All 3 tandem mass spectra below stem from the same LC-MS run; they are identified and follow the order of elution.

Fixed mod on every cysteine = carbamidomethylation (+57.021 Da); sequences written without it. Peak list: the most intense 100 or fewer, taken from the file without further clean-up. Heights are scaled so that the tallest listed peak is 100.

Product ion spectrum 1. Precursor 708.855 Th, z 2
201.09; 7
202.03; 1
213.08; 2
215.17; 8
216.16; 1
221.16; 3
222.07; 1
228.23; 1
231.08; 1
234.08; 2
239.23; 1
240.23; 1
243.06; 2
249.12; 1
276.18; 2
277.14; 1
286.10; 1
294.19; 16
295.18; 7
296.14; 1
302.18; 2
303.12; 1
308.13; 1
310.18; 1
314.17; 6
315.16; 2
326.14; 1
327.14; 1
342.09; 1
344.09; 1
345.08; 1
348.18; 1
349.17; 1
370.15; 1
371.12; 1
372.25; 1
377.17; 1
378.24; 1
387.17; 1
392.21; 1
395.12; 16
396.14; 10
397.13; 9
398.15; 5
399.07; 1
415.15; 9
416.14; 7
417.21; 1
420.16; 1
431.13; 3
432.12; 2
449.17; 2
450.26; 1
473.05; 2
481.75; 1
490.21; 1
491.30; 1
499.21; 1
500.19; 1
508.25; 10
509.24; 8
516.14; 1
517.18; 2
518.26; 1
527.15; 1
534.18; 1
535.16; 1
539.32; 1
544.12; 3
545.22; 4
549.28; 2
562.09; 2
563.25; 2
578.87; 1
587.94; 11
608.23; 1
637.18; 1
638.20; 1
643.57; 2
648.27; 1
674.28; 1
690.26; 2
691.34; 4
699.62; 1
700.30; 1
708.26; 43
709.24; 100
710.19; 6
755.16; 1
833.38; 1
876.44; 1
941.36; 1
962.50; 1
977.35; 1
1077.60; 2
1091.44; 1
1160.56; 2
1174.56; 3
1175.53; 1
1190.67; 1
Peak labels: 234.08 y2 +SK, 420.16 y3 +W, 549.28 y4 +E, 648.27 y5 +V, 833.38 y7 +GK, 962.50 y8 +E, 1077.60 y9 +D, 1174.56 y10 +P, 587.94 y10²⁺, 243.06 b2 +LE, 215.17 a2, 1175.53 y10 M+1
ID: LEPDEGKVEWSK, 0.90
Share of listed intensity explained: 9%
Protein match: Uncharacterized ABC transporter ATP-binding protein YfmM (yfmM, O34512)
Residues: 53-64

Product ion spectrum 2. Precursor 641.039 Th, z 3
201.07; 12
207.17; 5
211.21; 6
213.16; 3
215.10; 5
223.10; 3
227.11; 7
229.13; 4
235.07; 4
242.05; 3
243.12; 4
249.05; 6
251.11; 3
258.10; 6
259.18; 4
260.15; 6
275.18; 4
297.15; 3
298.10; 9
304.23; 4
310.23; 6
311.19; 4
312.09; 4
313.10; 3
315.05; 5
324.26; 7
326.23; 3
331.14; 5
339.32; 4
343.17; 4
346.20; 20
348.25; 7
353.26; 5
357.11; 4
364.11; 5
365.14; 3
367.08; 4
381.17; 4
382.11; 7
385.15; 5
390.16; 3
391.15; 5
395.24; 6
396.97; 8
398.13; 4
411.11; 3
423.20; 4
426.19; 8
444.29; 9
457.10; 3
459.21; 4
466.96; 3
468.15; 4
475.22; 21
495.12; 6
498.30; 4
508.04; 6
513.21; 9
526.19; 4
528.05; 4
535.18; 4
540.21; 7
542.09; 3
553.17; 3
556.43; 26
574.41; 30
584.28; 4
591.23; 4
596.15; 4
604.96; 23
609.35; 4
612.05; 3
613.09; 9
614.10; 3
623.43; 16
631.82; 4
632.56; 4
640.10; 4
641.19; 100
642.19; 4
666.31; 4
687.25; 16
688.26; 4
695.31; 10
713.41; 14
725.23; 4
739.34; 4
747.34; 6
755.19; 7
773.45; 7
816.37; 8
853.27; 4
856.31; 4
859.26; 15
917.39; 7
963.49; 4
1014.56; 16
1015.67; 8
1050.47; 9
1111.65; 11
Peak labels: 260.15 y2 +LK, 444.29 y4 +AL, 773.45 y7 +SLE, 459.21 y9²⁺ +SG, 1014.56 y10 +P, 508.04 y10²⁺, 1111.65 y11 +P, 556.43 y11²⁺, 604.96 y12²⁺ +P, 574.41 y17³⁺, 201.07 b2 +TV, 713.41 b7, 243.12 y2-NH3, 1015.67 y10 M+1
ID: TVKPVTSPPPSGSLEALLK, 0.99
Share of listed intensity explained: 23%
Protein match: Putative hydrolase YbfO (ybfO, O31455)
Residues: 367-385

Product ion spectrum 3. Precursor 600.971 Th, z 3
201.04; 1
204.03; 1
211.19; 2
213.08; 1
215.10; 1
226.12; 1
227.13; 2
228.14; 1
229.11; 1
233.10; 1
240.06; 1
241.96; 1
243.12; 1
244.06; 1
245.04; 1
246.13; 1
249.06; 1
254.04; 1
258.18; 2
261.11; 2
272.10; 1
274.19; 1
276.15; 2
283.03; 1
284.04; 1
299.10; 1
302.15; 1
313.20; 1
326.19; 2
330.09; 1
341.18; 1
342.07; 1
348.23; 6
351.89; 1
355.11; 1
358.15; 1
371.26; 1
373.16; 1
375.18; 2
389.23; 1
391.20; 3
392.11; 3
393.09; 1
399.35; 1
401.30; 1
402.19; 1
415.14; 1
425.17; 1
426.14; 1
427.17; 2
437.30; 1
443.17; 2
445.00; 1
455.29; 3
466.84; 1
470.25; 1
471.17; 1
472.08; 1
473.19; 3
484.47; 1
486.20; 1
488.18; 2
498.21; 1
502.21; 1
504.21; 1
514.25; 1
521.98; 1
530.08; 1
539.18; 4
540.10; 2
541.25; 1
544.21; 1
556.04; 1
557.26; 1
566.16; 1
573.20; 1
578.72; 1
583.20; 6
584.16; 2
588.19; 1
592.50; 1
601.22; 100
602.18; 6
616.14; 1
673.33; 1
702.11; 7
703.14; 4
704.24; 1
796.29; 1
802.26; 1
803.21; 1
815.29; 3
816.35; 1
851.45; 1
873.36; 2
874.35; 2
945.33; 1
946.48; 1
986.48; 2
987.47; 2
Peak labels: 392.11 y3 +GCR, 539.18 y4 +F, 702.11 y5 +Y, 815.29 y6 +L, 258.18 b2 +KE, 673.33 b7, 802.26 b8 +E, 873.36 b9 +A, 437.30 b9²⁺, 986.48 b10 +L, 240.06 b2-H2O, 486.20 b5-NH3, 703.14 y5 M+1, 803.21 b8 M+1, 816.35 y6 M+1, 987.47 b10 M+1
ID: KEGSTLGEALLYFGCR, 0.99
Share of listed intensity explained: 14%
Protein match: Bifunctional cytochrome P450/NADPH--P450 reductase 2 (cypB, O08336)
Residues: 927-942

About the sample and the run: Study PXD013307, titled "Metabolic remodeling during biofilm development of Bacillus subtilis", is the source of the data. Sample origin: Bacillus subtilis subsp. subtilis NCIB 3610 = ATCC 6051 = DSM 10. Peptides were generated by digestion with trypsin. Fragmentation by HCD. Low-resolution MS/MS; allow 0.5 m/z on fragment masses.